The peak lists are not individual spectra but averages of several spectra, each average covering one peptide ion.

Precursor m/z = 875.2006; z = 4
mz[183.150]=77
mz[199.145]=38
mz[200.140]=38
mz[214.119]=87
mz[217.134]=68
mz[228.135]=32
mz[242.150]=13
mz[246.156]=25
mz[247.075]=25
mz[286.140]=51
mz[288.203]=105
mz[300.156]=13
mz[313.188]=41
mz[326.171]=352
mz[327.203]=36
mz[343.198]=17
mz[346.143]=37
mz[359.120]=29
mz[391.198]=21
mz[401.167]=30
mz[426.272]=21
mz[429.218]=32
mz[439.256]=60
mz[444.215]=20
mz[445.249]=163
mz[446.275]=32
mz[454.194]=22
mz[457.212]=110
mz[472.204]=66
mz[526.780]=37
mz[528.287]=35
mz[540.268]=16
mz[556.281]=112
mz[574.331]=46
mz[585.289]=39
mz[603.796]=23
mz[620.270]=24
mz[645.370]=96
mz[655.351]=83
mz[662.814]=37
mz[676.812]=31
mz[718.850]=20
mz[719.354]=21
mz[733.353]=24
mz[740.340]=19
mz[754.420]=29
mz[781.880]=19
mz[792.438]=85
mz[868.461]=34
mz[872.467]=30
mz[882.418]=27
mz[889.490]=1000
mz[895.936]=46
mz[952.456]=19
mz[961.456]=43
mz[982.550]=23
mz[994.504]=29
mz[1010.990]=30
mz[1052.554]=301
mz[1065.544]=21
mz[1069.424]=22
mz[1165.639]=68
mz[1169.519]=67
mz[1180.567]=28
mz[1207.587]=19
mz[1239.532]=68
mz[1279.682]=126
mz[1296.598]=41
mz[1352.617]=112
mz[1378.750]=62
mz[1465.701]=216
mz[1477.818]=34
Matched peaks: {"246.156": "y2 +AR", "446.275": "y4 +TV", "574.331": "y5 +Q", "645.370": "y6 +A", "792.438": "y7 +F", "889.490": "y8 +P", "445.249": "y8^2", "1052.554": "y9 +Y", "526.780": "y9^2", "1165.639": "y10 +L", "1279.682": "y11 +N", "1378.750": "y12 +V", "1477.818": "y13 +V", "286.140": "b3 +GLD", "401.167": "b4 +D", "472.204": "b5 +A", "585.289": "b6 +I", "1239.532": "b11", "620.270": "b11^2", "1352.617": "b12 +I", "676.812": "b12^2", "1465.701": "b13 +L", "733.353": "b13^2", "781.880": "b14^2 +P", "895.936": "b16^2 +ID", "961.456": "b17^2 +M", "1010.990": "b18^2 +V", "872.467": "y8-NH3", "454.194": "b5-H2O", "952.456": "b17-H2O^2", "444.215": "a5", "199.145": "int(VV)", "200.140": "int(NL-CO)", "214.119": "int(VN)", "228.135": "int(NL)", "242.150": "int(QI)", "247.075": "int(DM)", "300.156": "int(DAI)", "313.188": "int(VVN)", "326.171": "int(PID)", "327.203": "int(VNL)", "346.143": "int(DMV)", "391.198": "int(NLY)", "426.272": "int(VVNL)", "439.256": "int(LPID)", "457.212": "int(PIDM)", "556.281": "int(PIDMV)", "655.351": "int(PIDMVV)"}
Likeliest peptide: GLDDAIMEEHQILPIDMVVVNLYPFAQTVAR 99%
PTMs: none
Molecular formula: C157H249N39O47S2
Monoisotopic mass: 3496.7734 Da
Matched intensity: 83%
Cleavages seen: 21 of 30
Stretches of unproven order: G1-D3, M7-Q11, I15-D16, T28-V29, A30-R31

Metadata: The biological source of the sample is Escherichia coli. The fragments were produced by HCD.